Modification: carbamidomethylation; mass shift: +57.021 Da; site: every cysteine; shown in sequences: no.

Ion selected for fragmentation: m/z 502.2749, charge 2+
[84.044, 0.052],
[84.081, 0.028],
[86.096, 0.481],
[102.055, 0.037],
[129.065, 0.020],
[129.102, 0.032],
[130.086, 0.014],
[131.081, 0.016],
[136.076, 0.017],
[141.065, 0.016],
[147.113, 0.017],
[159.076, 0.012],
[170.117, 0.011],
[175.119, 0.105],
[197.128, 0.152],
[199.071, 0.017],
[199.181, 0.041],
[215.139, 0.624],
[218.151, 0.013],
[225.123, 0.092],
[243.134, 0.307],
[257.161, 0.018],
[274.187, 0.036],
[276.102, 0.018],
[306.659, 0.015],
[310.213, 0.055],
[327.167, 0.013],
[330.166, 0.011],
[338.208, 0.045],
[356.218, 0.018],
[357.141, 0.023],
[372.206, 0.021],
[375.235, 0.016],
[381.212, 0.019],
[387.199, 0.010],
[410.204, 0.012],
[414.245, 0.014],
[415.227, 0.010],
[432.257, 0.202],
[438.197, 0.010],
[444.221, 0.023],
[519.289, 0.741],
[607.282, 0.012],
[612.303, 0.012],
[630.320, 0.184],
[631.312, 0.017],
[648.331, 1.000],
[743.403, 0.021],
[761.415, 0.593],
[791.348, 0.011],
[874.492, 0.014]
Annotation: 175.119 [y(1) +R]; 274.187 [y(2) +V]; 375.235 [y(3) +T]; 432.257 [y(4) +G]; 519.289 [y(5) +S]; 648.331 [y(6) +E]; 761.415 [y(7) +I]; 381.212 [y(7)²⁺]; 874.492 [y(8) +L]; 243.134 [b(2) +EL]; 356.218 [b(3) +I]; 257.161 [y(2)-NH3]; 414.245 [y(4)-H2O]; 415.227 [y(4)-NH3]; 630.320 [y(6)-H2O]; 743.403 [y(7)-H2O]; 372.206 [y(7)-H2O²⁺]; 225.123 [b(2)-H2O]; 338.208 [b(3)-H2O]; 102.055 [a(1)]; 215.139 [a(2)]; 131.081 [GT-CO internal]; 141.065 [GT-H2O internal]; 159.076 [GT internal]; 330.166 [IES internal]; 84.044 [E-H2O immonium]; 86.096 [L/I immonium]
Sequence: ELIESGTVR
ID confidence: confident
Modified residues: none; Mass error: +0.7 ppm; Explained intensity: 89%; Bond coverage: 8 of 8; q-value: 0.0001; From protein: Rhodanese-like domain-containing protein 10 (KIW84_076704, A0A9D4VZX6); Protein's organism: Pisum sativum; Order not fixed by the main ion series: none

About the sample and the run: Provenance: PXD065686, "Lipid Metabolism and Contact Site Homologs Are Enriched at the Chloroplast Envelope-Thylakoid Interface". Organism: Lathyrus oleraceus. Sample conditions: material: chloroplast membrane fraction; extract: sucrose gradient membrane fraction, in-gel tryptic digest. The digestion used trypsin. Tandem mass spectra were obtained on Orbitrap Eclipse.